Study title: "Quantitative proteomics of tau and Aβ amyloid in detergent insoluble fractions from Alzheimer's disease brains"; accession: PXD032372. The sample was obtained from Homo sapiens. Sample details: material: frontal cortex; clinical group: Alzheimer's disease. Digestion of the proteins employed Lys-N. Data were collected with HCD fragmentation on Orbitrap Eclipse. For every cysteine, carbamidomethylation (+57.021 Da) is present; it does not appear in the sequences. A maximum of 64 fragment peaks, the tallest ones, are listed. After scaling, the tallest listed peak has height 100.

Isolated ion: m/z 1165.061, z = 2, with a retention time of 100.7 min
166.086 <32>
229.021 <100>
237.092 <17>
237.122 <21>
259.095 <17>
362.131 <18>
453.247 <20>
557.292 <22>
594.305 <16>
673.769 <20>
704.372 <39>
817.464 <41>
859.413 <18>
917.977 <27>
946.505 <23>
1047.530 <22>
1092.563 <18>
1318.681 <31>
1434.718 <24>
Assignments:
  166.086 y1
  237.122 y2
  453.247 b4-NH3
  594.305 b11-H2O^2+
  704.372 b6
  817.464 b7
  859.413 b16-H2O^2+
  917.977 b17^2+
  946.505 b8
  1047.530 b9
  1318.681 b12
Top hit: KNNLSFIETSALDSTNVEEAF, probability 90%
Modifications: none; Molecular formula: C101H157N25O38; Cleavages seen: 8 of 20; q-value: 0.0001; Precursor neutral mass: 2328.107 Da; Order taken from the database: K1-F6, S10-L12, D13-V17